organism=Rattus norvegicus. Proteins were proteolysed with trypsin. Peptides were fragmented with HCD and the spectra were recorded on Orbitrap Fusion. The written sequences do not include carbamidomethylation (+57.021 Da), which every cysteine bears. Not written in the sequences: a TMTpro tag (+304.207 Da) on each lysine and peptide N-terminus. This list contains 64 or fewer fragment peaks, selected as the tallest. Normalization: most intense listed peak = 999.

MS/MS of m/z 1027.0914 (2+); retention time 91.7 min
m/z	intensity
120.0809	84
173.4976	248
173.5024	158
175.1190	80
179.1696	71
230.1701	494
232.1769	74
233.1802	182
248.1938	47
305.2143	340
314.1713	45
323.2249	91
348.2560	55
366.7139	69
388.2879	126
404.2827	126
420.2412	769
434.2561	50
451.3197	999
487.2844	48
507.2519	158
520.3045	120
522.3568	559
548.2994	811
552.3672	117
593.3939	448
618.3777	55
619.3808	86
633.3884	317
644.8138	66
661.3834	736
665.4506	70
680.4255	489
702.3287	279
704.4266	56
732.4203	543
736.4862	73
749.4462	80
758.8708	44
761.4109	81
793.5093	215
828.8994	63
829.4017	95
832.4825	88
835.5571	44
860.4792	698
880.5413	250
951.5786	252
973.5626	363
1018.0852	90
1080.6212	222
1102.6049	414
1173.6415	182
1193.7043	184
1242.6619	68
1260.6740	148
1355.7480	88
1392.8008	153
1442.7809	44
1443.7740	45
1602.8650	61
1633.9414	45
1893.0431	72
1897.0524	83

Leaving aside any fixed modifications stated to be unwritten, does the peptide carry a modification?
No reportable modification.

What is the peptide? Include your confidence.
1) DQIAQLEASLSAAK, probability 99%

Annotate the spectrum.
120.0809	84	?
173.4976	248	?
173.5024	158	?
175.1190	80	?
179.1696	71	?
230.1701	494	?
232.1769	74	?
233.1802	182	?
248.1938	47	?
305.2143	340	tag ion
314.1713	45	internal-LEA
323.2249	91	?
348.2560	55	?
366.7139	69	?
388.2879	126	?
404.2827	126	?
420.2412	769	b1
434.2561	50	?
451.3197	999	y1
487.2844	48	?
507.2519	158	?
520.3045	120	a2
522.3568	559	y2
548.2994	811	b2
552.3672	117	?
593.3939	448	y3
618.3777	55	?
619.3808	86	?
633.3884	317	a3
644.8138	66	?
661.3834	736	b3
665.4506	70	?
680.4255	489	y4
702.3287	279	?
704.4266	56	a4
732.4203	543	b4
736.4862	73	?
749.4462	80	?
758.8708	44	?
761.4109	81	?
793.5093	215	y5
828.8994	63	?
829.4017	95	?
832.4825	88	a5
835.5571	44	?
860.4792	698	b5
880.5413	250	y6
951.5786	252	y7
973.5626	363	b6
1018.0852	90	precursor-H2O++
1080.6212	222	y8
1102.6049	414	b7
1173.6415	182	b8
1193.7043	184	y9
1242.6619	68	b9-H2O
1260.6740	148	b9
1355.7480	88	b10-H2O
1392.8008	153	y11
1442.7809	44	b11-H2O
1443.7740	45	b11-NH3
1602.8650	61	b13
1633.9414	45	y13
1893.0431	72	?
1897.0524	83	?